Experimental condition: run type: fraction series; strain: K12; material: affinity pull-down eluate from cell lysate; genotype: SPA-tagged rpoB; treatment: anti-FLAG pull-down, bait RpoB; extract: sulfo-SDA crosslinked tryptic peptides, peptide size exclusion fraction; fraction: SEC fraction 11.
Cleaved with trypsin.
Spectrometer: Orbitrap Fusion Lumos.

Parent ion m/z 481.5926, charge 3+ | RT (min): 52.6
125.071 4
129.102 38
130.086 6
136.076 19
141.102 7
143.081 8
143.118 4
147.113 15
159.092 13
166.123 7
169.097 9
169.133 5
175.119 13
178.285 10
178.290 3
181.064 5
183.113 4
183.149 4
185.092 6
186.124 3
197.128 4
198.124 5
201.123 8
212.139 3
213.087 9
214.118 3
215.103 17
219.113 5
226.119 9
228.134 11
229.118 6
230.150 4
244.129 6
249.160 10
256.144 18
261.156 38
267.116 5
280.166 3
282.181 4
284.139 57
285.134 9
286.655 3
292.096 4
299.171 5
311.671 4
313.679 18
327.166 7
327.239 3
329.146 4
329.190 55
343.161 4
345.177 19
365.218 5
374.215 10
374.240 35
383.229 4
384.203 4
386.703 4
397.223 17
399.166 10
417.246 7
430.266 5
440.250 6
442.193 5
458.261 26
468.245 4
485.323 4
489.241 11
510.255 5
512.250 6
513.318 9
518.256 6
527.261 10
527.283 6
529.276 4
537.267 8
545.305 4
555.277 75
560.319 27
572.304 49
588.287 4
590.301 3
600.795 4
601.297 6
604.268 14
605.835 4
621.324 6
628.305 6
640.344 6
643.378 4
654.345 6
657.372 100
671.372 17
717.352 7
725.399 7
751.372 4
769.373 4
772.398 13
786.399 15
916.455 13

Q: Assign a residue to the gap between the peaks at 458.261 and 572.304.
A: The residue mass of asparagine (N) is 114.043, which matches the gap of 114.043.

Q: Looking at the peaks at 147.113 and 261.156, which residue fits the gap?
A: A gap of 114.043 fits asparagine (N), residue mass 114.043.

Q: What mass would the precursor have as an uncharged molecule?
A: Applying (m/z − 1.00728) × 3 yields 1441.756 Da.

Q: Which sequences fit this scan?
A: KTDLNVDPWINK - 99%

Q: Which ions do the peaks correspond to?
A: y1-H2O (129.102); y1-NH3 (130.086); y1 (147.113); imm. W (159.092); int(DP-CO) (185.092); int(NV-CO) (186.124); int(DL-CO) (201.123); b2-H2O (212.139); int(DP) (213.087); int(NV) (214.118); int(VD) (215.103); int(LN) (228.134); int(DL) (229.118); b2 (230.150); y2-NH3 (244.129); int(PW-CO) (256.144); y2 (261.156); int(PW) (284.139); b5++ (286.655); b3-H2O (327.166); int(NVD) (329.146); y5++ (329.190); int(DLN) (343.161); b3 (345.177); y3 (374.240); y6++ (386.703); int(PWI) (397.223); int(DPW) (399.166); a4 (430.266); b4-H2O (440.250); b4 (458.261); int(DPWI) (512.250); b5-NH3 (555.277); y4 (560.319); b5 (572.304); y5-NH3 (640.344); a6 (643.378); b6-NH3 (654.345); y5 (657.372); b6 (671.372); b7-NH3 (769.373); y6 (772.398); b7 (786.399)

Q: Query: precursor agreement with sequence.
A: The calculated m/z equals 481.5928; accordingly, the error equals -0.4 ppm.

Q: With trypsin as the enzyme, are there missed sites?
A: The number of missed sites is 1: after K1.

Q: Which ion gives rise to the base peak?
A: m/z 657.372 is labelled y5, which refers to the last 5 residues (PWINK), charge 1+.